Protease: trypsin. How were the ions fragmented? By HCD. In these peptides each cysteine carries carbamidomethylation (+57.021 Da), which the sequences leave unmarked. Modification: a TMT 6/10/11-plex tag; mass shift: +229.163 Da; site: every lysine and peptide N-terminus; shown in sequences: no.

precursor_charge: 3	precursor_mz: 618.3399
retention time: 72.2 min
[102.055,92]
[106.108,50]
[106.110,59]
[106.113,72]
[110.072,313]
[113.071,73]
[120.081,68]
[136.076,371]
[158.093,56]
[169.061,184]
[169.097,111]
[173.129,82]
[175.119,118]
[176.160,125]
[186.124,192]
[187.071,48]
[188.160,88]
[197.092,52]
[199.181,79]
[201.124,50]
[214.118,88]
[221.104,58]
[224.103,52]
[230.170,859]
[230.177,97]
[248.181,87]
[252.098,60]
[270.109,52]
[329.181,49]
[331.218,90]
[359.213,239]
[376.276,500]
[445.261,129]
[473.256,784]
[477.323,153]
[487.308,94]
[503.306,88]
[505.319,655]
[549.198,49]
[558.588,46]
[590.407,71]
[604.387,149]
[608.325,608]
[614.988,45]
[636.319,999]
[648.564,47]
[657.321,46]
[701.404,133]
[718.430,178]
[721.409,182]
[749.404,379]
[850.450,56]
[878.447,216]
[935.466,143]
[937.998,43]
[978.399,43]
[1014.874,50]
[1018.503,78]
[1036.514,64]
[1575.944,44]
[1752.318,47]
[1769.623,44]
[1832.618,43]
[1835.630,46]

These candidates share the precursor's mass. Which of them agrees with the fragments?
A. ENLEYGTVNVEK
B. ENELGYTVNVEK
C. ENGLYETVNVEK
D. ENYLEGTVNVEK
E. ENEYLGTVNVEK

Candidate D: ENYLEGTVNVEK. The matched b and y ions number 9 for A, 8 for B, 8 for C, 11 for D and 9 for E.

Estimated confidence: almost certain, 99%
Fragment ions:
m/z 376.276: y1
m/z 505.319: y2
m/z 604.387: y3
m/z 718.430: y4
m/z 359.213: b1
m/z 473.256: b2
m/z 636.319: b3
m/z 749.404: b4
m/z 878.447: b5
m/z 935.466: b6
m/z 1036.514: b7
m/z 487.308: y2-H2O
m/z 701.404: y4-NH3
m/z 1018.503: b7-H2O
m/z 331.218: a1
m/z 445.261: a2
m/z 608.325: a3
m/z 721.409: a4
m/z 850.450: a5
m/z 169.061: int(EG-H2O)
m/z 173.129: int(TV-CO)
m/z 186.124: int(VN-CO)
m/z 187.071: int(EG)
m/z 201.124: int(TV)
m/z 214.118: int(VN)
m/z 102.055: immonium E
m/z 136.076: immonium Y
m/z 230.170: cleaved tag